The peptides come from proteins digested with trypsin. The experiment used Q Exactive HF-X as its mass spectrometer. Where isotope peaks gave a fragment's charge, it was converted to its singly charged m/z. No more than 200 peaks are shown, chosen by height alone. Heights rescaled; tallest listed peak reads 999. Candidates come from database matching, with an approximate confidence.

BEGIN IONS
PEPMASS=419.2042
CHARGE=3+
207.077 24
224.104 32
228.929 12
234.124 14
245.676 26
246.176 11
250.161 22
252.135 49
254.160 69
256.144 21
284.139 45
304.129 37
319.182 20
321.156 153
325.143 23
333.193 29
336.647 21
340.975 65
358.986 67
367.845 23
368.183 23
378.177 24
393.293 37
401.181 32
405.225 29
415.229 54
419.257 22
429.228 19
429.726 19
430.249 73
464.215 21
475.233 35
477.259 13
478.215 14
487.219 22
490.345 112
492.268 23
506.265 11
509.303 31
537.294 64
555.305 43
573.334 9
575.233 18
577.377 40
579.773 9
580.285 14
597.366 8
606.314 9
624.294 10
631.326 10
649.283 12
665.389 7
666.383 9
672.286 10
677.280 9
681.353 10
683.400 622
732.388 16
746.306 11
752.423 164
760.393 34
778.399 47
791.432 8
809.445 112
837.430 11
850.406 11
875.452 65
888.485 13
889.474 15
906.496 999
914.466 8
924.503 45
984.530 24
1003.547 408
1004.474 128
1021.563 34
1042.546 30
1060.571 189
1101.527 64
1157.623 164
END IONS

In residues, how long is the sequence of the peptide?
11 amino acid residues.

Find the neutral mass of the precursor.
Applying (m/z − 1.00728) × 3 yields 1254.591 Da.

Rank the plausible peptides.
- PGPPGS[+79.9663]PRPWK 99%

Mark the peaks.
234.124,b3-H2O
252.135,b3
254.160,internal PR
256.144,internal PW-CO
284.139,internal PW
333.193,y2
367.845,y9 3+
368.183,y9 3+ M+1
405.225,y7-H3PO4 2+
430.249,y3
475.233,b6-H3PO4
506.265,b10-H3PO4 2+
537.294,internal PRPW
575.233,internal PGS[+79.9663]PR
579.773,y10 2+
672.286,internal PPGS[+79.9663]PR
683.400,y5
752.423,y6-H3PO4
809.445,y7-H3PO4
850.406,y6
906.496,y8-H3PO4
1003.547,y9-H3PO4
1004.474,y8
1060.571,y10-H3PO4
1101.527,y9